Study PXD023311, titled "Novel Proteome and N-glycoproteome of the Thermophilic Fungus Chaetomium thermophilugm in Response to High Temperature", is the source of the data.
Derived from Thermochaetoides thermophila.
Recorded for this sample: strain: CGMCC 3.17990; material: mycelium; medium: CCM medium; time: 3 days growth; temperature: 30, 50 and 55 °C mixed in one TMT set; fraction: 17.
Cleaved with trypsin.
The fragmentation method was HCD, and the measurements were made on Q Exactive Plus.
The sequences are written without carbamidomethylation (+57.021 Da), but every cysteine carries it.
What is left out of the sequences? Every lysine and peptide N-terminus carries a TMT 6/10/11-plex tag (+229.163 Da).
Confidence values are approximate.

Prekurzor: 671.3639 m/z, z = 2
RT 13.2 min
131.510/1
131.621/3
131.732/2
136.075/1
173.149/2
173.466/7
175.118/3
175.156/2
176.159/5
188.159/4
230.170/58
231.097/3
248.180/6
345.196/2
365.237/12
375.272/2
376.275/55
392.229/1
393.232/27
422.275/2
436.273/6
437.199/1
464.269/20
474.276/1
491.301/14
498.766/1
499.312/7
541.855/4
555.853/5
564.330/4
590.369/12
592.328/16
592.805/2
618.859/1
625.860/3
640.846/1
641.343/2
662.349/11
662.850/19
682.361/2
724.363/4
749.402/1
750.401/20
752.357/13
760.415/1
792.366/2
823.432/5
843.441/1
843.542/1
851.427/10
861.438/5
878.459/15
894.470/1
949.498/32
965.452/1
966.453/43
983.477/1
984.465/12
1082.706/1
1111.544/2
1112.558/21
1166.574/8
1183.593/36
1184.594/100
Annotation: y1 +K (376.28), y2 +D (491.30), y3 +V (590.37), y4 +C (750.40), y5 +Q (878.46), y6 +A (949.50), b1 +Y (393.23), b2 +A (464.27), b3 +Q (592.33), b4 +C (752.36), b5 +V (851.43), b6 +D (966.45), y2-17 (474.28), y5-17 (861.44), a1 (365.24), a2 (436.27), a3 (564.33), a4 (724.36), a5 (823.43), precursor-17^2 (662.85), imm(Y) (136.08), cleaved tag (230.17)
Best match: YAQCVDK, 99%
Modifications: only the fixed ones; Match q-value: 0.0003; Species: Chaetomium thermophilum